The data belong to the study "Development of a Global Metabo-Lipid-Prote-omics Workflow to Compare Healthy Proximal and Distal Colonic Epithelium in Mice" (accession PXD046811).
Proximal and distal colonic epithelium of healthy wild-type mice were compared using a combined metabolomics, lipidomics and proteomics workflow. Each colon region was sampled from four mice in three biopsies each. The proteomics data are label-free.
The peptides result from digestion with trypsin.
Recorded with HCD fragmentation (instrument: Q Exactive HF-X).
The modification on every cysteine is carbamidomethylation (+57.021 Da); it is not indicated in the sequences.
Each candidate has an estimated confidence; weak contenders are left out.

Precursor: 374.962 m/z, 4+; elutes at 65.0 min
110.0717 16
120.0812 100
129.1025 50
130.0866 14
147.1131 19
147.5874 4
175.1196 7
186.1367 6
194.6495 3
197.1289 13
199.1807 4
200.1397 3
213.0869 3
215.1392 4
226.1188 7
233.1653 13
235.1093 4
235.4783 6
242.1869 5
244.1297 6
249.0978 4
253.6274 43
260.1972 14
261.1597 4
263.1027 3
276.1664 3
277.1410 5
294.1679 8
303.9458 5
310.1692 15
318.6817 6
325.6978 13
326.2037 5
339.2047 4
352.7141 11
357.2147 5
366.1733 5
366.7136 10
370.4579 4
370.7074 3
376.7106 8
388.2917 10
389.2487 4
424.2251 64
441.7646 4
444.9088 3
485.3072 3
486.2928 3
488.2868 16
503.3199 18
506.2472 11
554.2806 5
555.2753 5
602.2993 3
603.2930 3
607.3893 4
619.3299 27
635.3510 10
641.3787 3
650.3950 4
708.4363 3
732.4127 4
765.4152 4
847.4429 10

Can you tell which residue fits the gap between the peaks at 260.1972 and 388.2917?
Here the gap is 128.0945, a match for lysine (K) with its residue mass of 128.0950.

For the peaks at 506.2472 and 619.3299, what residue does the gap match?
The residue mass of leucine or isoleucine (L/I) is 113.0841, which matches the gap of 113.0827.

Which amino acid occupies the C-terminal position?
K (lysine).

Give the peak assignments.
y1 +K (147.11), y2 +L (260.20), y3 +K (388.29), y3++ (194.65), y4 +D (503.32), y5++ +F (325.70), y6 +D (765.42), b2 +HR (294.17), b2++ (147.59), b4 +PD (506.25), b4++ (253.63), b5 +L (619.33), b5++ (310.17), b6 +I (732.41), b6++ (366.71), b7 +D (847.44), b7++ (424.23), b9++ +FD (555.28), y1-H2O (129.10), y1-NH3 (130.09), y2-H2O (242.19), y3-NH3++ (186.14), y4-H2O (485.31), y4-NH3 (486.29), b2-NH3 (277.14), b5-NH3 (602.30), parent-H2O++++ (370.46), parent-NH3++++ (370.71), internal PD (213.09), internal DF-CO (235.11), internal DK (244.13), internal DF (263.10), internal DKL (357.21), internal PDLID (554.28), immonium H (110.07), immonium F (120.08)

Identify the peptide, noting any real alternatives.
HRPDLIDFDKLK (secure)

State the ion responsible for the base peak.
The annotation at m/z 120.0812 is immonium F, which stands for the immonium ion of phenylalanine.

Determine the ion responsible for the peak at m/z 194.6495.
Assignment for m/z 194.6495: y3++, i.e. the last 3 residues (KLK), charge 2+.

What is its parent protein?
Spectrin beta chain, erythrocytic (Sptb, P15508), residues 215 to 226; the same sequence is also encoded elsewhere (other genes: 1).